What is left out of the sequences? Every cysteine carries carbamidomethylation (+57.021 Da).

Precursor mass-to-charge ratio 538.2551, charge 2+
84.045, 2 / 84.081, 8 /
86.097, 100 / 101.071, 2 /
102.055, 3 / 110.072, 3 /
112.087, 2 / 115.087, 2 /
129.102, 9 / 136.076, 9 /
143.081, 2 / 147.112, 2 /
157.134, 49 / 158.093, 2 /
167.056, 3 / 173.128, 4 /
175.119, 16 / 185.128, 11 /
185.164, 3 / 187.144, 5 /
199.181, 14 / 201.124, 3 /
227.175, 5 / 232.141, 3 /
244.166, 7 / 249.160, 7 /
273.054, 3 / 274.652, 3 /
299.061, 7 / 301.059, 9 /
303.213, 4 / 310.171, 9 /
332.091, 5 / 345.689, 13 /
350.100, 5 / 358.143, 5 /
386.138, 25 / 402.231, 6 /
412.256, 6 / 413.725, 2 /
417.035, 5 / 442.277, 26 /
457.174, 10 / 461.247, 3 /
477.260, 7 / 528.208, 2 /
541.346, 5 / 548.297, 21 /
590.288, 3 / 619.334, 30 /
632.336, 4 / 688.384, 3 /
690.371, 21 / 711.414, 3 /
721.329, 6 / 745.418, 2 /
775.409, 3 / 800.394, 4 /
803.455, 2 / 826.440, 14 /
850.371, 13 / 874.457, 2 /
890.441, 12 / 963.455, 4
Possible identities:
- QGHFGPYGGR | 90%
Modified residues: none
Intensity explained: 9%
Cleavages seen: 3 of 9
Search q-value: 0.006
Assignments:
84.045 immonium Q-NH3
101.071 a1
110.072 immonium H
112.087 immonium R-NH3
136.076 immonium Y
158.093 a2
175.119 y1
232.141 y2
890.441 y8
Looks chimeric with: AIDSM[Oxidation]VPIGR (2+, m/z 537.78): b2 185.128, y4 442.277, y5 541.346, y6 688.384, y7 775.409

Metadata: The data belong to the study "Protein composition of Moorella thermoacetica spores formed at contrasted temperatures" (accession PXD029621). The sample was taken from Moorella thermoacetica ATCC 39073. Sample conditions: strain: ATCC 39073; material: spores; treatment: sporulation at 55 °C; medium: meat liver agar; extract: total spore protein extract. The digestion used trypsin. Mass spectrometer: Exactive Plus. Fragmentation method: HCD.